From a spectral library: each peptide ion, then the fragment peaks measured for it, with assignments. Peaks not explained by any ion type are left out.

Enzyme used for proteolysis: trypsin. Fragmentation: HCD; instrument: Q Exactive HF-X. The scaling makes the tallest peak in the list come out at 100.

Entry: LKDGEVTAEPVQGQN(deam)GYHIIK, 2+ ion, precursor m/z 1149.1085
129.104 | 15.2 <y1-H2O>
242.189 | 7.1 <b2>
260.202 | 4.4 <y2>
302.103 | 8.9 <internal-DGE>
357.220 | 5.9 <b3>
358.156 | 4.1 <internal-GYH>
373.286 | 7.1 <y3>
401.170 | 10.1 <internal-DGEV>
471.241 | 4.9 <internal-GYHI>
510.346 | 11.0 <y4>
543.284 | 14.1 <b5>
614.361 | 5.6 <a6>
624.347 | 4.2 <b6-H2O>
642.354 | 30.0 <b6>
730.434 | 56.3 <y6>
743.402 | 18.8 <b7>
796.430 | 5.5 <b8-H2O>
814.442 | 22.8 <b8>
845.464 | 27.5 <y7>
915.491 | 5.5 <a9>
925.473 | 11.6 <b9-H2O>
943.485 | 87.6 <b9>
962.968 | 23.5 <b18²⁺>
971.003 | 9.4 <y18²⁺>
1019.510 | 24.3 <b19²⁺>
1028.512 | 6.4 <y19²⁺>
1030.547 | 24.1 <y9>
1076.053 | 25.4 <b20²⁺>
1140.109 | 31.4 <parent-H2O²⁺>
1158.607 | 10.9 <y10>
1267.664 | 12.5 <b12>
1337.707 | 6.7 <y12-NH3>
1354.728 | 100.0 <y12>
1452.739 | 7.8 <b14>
1465.774 | 5.2 <y13-H2O>
1483.774 | 21.2 <y13>
1554.819 | 15.6 <y14>
1567.775 | 18.7 <b15>
1655.854 | 22.7 <y15>
Probability: 0.99

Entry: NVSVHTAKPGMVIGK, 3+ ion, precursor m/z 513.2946
110.073 | 27.5 <imm. H>
129.104 | 24.2 <y1-H2O>
130.088 | 7.8 <y1-NH3>
147.115 | 11.3 <y1>
159.115 | 3.6 <y3²⁺>
186.126 | 100.0 <a2>
187.110 | 3.6 <y2-NH3>
204.137 | 20.8 <y2>
214.121 | 18.9 <b2>
237.137 | 2.8 <internal-VH>
239.117 | 5.8 <internal-HT>
283.144 | 5.4 <b3-H2O>
286.125 | 3.7 <internal-PGM>
306.160 | 4.6 <internal-SVH-H2O>
317.223 | 12.2 <y3>
324.171 | 10.9 <internal-SVH>
351.209 | 18.1 <y7²⁺>
385.196 | 6.3 <internal-PGMV>
416.295 | 3.1 <y4>
425.219 | 4.9 <internal-SVHT>
438.253 | 2.8 <internal-HTAK>
442.259 | 4.1 <y9-NH3²⁺>
475.284 | 4.1 <y14³⁺>
498.279 | 3.3 <internal-PGMVI>
501.302 | 4.4 <y10²⁺>
560.825 | 15.1 <y11-H2O²⁺>
569.831 | 23.5 <y11²⁺>
604.359 | 5.2 <y6>
619.368 | 4.5 <y12²⁺>
653.877 | 11.3 <y13-H2O²⁺>
658.869 | 3.3 <b13-H2O²⁺>
662.883 | 47.8 <y13²⁺>
667.876 | 4.3 <b13²⁺>
701.410 | 29.0 <y7>
712.418 | 4.2 <y14²⁺>
829.507 | 4.0 <y8>
900.549 | 8.3 <y9>
1001.593 | 11.6 <y10>
1121.624 | 2.9 <y11-NH3>
Probability: 0.99

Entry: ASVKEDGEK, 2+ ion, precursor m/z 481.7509
102.057 | 11.0 <imm. E>
129.104 | 100.0 <y1-H2O>
130.088 | 24.0 <y1-NH3>
131.083 | 13.3 <a2>
147.115 | 43.8 <y1>
159.079 | 20.2 <b2>
228.174 | 5.0 <internal-VK>
240.137 | 19.5 <b3-H2O>
258.147 | 5.3 <b3>
333.181 | 31.8 <y3>
344.664 | 5.1 <y6-NH3²⁺>
353.179 | 10.4 <y6²⁺>
402.715 | 17.1 <y7²⁺>
437.223 | 5.2 <y8-H2O²⁺>
446.230 | 43.7 <y8²⁺>
448.210 | 12.6 <y4>
472.744 | 34.1 <parent-H2O²⁺>
559.249 | 14.5 <y5-H2O>
577.255 | 33.8 <y5>
630.314 | 9.8 <b6>
687.339 | 11.0 <b7>
705.352 | 46.8 <y6>
804.422 | 20.3 <y7>
Probability: 0.99

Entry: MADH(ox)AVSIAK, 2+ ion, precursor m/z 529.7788
104.055 | 52.0 <imm. M>
129.104 | 100.0 <y1-H2O>
130.088 | 36.2 <y1-NH3>
147.115 | 88.0 <y1>
175.092 | 40.8 <a2>
200.141 | 8.2 <y2-H2O>
201.126 | 22.8 <y2-NH3>
203.088 | 23.7 <b2>
218.153 | 30.1 <y2>
418.271 | 27.7 <y4>
464.256 | 45.8 <y9²⁺>
471.173 | 8.3 <b4>
542.208 | 12.6 <b5>
641.279 | 10.8 <b6>
710.300 | 9.9 <b7-H2O>
741.436 | 9.0 <y7>
856.463 | 32.8 <y8>
927.501 | 41.0 <y9>
Probability: 0.90

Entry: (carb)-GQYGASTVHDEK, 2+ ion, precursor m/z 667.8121
101.036 | 15.2 <b1>
101.073 | 16.4 <imm. Q>
110.073 | 9.4 <imm. H>
129.067 | 4.8 <internal-GA>
129.104 | 19.5 <y1-H2O>
130.088 | 7.4 <y1-NH3>
136.078 | 16.7 <imm. Y>
147.115 | 10.4 <y1>
201.101 | 11.8 <a2>
221.096 | 7.6 <internal-YG>
229.096 | 92.1 <b2>
253.097 | 12.3 <internal-HD>
258.148 | 13.9 <y2-H2O>
276.160 | 15.8 <y2>
364.168 | 12.5 <a3>
375.135 | 8.2 <b3-NH3>
391.188 | 19.4 <y3>
392.163 | 17.3 <b3>
449.183 | 28.0 <b4>
472.234 | 8.4 <y9²⁺>
520.219 | 10.0 <b5>
528.250 | 41.2 <y4>
553.767 | 29.0 <y10²⁺>
609.289 | 19.4 <y11-NH3²⁺>
627.320 | 10.9 <y5>
728.360 | 13.2 <y6>
815.400 | 35.1 <y7>
886.433 | 22.3 <y8>
943.460 | 100.0 <y9>
1106.527 | 41.1 <y10>
Probability: 0.85